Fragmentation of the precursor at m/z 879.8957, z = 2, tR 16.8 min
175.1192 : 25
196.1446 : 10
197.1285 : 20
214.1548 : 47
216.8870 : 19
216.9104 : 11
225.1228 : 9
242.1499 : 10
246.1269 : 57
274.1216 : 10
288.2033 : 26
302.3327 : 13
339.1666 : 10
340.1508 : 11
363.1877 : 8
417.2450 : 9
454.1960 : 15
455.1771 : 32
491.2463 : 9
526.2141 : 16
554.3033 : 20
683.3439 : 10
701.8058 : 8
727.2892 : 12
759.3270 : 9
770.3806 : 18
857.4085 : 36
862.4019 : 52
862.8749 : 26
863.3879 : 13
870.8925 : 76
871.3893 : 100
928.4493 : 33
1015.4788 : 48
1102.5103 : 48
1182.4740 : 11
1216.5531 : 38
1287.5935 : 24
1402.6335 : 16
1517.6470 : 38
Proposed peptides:
- QIDDANSSASSEHELR (near certain, 99%)
Theoretical neutral mass: 1757.7816 Da
Matched intensity: 72%
Stretches of unproven order: Q1-I2
Peaks accounted for:
175.1192 → y1
288.2033 → y2
417.2450 → y3
554.3033 → y4
683.3439 → y5
770.3806 → y6
857.4085 → y7
928.4493 → y8
1015.4788 → y9
1102.5103 → y10
1216.5531 → y11
1287.5935 → y12
701.8058 → y13(2+)
1517.6470 → y14
759.3270 → y14(2+)
242.1499 → b2
225.1228 → b2-NH3
339.1666 → b3-H2O
340.1508 → b3-NH3
454.1960 → b4-H2O
455.1771 → b4-NH3
526.2141 → b5-NH3
727.2892 → b7-NH3
214.1548 → a2
870.8925 → prec-H2O(2+)
871.3893 → prec-NH3(2+)

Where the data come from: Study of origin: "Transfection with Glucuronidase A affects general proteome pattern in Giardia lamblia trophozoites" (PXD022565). This one is from Giardia duodenalis assemblage B. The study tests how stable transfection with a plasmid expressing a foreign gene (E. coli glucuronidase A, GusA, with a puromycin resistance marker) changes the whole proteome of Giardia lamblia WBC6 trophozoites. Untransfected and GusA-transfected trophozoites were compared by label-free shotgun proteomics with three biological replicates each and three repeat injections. Sample conditions: strain: WBC6; material: trophozoites; genotype: wild type (untransfected); medium: modified TYI-S-33. The digest was prepared with trypsin. Instrument used: Q Exactive HF. Fragmentation used: HCD.